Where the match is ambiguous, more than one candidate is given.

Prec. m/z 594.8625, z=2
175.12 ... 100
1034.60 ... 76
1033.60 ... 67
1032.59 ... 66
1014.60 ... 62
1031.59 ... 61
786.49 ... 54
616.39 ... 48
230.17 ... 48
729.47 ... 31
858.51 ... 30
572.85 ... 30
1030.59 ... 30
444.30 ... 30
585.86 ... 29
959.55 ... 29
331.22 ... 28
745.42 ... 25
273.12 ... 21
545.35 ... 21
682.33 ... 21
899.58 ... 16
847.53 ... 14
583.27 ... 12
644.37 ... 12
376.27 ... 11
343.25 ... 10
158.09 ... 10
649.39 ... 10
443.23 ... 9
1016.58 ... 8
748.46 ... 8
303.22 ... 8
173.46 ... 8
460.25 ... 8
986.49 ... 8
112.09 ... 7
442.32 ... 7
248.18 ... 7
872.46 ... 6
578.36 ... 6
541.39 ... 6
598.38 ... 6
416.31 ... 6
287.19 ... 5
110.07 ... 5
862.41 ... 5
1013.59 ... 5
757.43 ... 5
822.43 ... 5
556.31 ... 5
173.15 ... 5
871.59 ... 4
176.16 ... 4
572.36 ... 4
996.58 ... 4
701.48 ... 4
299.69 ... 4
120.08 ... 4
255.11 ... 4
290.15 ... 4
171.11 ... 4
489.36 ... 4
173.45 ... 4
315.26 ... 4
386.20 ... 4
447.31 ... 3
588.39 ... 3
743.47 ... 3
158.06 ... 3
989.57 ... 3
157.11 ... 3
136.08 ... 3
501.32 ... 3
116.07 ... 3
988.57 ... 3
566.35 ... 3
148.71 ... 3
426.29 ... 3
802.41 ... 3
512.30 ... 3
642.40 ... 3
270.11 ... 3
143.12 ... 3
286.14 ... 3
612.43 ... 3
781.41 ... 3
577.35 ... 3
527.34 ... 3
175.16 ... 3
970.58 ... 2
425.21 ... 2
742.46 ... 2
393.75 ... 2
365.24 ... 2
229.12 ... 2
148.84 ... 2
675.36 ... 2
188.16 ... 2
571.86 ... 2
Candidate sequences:
1) (tmt)-TLTALGLDR, probability 0.99
Modifications: a TMT 6/10/11-plex tag on the N-terminus; Monoisotopic mass: 1187.7077 Da; Precursor error: +2.3 ppm; Explained intensity: 50%; Bonds covered: 8 of 8; Species: Homo sapiens; Order not shown by the fragments: none
Peak assignments: 112.09 imm R-NH3 | 143.12 internal-LG-CO | 157.11 y1-H2O | 158.09 y1-NH3 | 171.11 internal-LG | 175.12 y1 | 229.12 internal-LD | 230.17 tag ion | 273.12 y2-NH3 | 286.14 internal-GLD | 290.15 y2 | 303.22 a1 | 331.22 b1 | 386.20 y3-NH3 | 416.31 a2 | 426.29 b2-H2O | 443.23 y4-NH3 | 444.30 b2 | 460.25 y4 | 527.34 b3-H2O | 545.35 b3 | 556.31 y5-NH3 | 585.86 p-H2O²⁺ | 588.39 a4 | 598.38 b4-H2O | 616.39 b4 | 644.37 y6 | 701.48 a5 | 729.47 b5 | 745.42 y7 | 786.49 b6 | 858.51 y8 | 871.59 a7 | 899.58 b7 | 1014.60 b8
Probably mixed in: (tmt)-IVVAMAK(tmt), 2+, precursor 595.39. Ions: 376.27 y1 | 442.32 b2 | 447.31 y2 | 541.39 b3 | 578.36 y3 | 612.43 b4 | 649.39 y4 | 743.47 b5 | 748.46 y5 | 847.53 y6

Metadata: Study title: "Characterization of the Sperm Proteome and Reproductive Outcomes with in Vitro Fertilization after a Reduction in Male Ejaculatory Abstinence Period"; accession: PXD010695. Sample organism: Homo sapiens. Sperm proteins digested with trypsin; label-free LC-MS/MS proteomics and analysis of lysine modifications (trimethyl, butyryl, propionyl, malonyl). Sample details: material: sperm from semen; clinical group: normal. Proteolysis: trypsin. Spectra from Orbitrap Fusion, fragmentation method HCD.